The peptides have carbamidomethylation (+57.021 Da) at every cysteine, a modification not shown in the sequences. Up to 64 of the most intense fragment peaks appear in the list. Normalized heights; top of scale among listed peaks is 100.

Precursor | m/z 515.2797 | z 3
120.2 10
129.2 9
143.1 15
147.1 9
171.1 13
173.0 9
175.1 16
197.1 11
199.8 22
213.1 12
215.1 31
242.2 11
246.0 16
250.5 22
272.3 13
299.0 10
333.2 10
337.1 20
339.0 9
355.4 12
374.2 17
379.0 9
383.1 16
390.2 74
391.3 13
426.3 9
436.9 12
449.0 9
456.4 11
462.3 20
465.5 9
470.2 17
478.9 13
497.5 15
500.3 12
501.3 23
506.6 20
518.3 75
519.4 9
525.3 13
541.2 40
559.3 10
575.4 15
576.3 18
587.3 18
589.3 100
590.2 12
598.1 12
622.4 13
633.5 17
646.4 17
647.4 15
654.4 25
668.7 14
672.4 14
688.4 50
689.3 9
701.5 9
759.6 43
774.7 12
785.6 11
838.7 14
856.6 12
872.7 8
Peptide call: EIGMGALLAVAQGSAR - 0.99
Modifications: none
Molecular formula: C65H114N20O21S
Theoretical neutral mass: 1542.8188 Da
Error: -1.0 ppm
Share of listed intensity explained: 52%
Bonds covered: 10 of 15
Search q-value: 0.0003
Neutral mass: 1542.817 Da
Ion assignments:
589.3 y6
518.3 y5
390.2 y4
688.4 y7
759.6 y8
541.2 b6-H2O
215.1 a2
654.4 b7-H2O
501.3 y5-NH3
470.2 b5-H2O
175.1 y1
246.0 y2
672.4 b7
391.3 y4 isotope
500.3 y5-H2O
590.2 y6 isotope
436.9 y9^2+
559.3 b6
333.2 y3
519.4 y5 isotope
689.3 y7 isotope

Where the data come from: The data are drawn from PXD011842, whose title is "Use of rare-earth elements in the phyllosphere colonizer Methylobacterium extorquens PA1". Sample source (organism): Methylorubrum extorquens PA1. Recorded for this sample: strain: PA1; material: bacterial cells. The protein sample was treated with trypsin for digestion. Recorded with HCD fragmentation (instrument: Orbitrap Fusion). Low-resolution MS/MS; allow 0.5 m/z on fragment masses.